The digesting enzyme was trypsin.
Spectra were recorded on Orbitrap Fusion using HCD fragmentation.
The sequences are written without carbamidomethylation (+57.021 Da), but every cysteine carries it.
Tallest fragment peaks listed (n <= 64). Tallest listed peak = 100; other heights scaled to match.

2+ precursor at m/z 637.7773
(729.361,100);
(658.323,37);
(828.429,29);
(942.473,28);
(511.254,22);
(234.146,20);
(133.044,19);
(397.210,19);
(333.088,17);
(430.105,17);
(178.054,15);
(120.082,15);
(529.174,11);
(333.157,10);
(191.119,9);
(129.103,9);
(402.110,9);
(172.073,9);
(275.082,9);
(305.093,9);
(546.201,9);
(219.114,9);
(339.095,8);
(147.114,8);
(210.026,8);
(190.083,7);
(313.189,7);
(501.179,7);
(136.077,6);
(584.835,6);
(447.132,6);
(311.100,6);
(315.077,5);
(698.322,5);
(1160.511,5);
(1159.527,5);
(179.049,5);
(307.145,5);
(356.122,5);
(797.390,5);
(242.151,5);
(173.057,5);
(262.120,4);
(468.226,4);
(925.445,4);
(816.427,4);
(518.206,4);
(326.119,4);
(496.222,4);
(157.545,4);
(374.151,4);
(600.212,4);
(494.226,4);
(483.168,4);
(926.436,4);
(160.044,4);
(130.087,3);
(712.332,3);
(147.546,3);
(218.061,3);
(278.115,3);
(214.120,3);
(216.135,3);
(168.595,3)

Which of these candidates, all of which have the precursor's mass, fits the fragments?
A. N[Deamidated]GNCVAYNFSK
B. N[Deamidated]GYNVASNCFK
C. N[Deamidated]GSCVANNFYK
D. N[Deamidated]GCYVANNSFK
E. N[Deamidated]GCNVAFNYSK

E

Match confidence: probable, 95%
Fragment assignments:
ion	m/z
y6	729.361
y5	658.323
y7	828.429
y8	942.473
y4	511.254
y2	234.146
imm C(cam)	133.044
y3	397.210
b3	333.088
b4-NH3	430.105
imm F	120.082
b5-NH3	529.174
internal-AFN	333.157
internal-AF-CO	191.119
y1-H2O	129.103
internal-CN	275.082
a3	305.093
b5	546.201
internal-AF	219.114
y1	147.114
imm Y	136.077
b4	447.132
b3-H2O	315.077
y10	1159.527
b2	173.057
internal-FN	262.120
y8-NH3	925.445
a5	518.206
internal-AFNY	496.222
internal-CNV	374.151
b6-NH3	600.212
y4-NH3	494.226
y1-NH3	130.087
y6-NH3	712.332
internal-GC	218.061
internal-NY	278.115
internal-NV	214.120
y2-H2O	216.135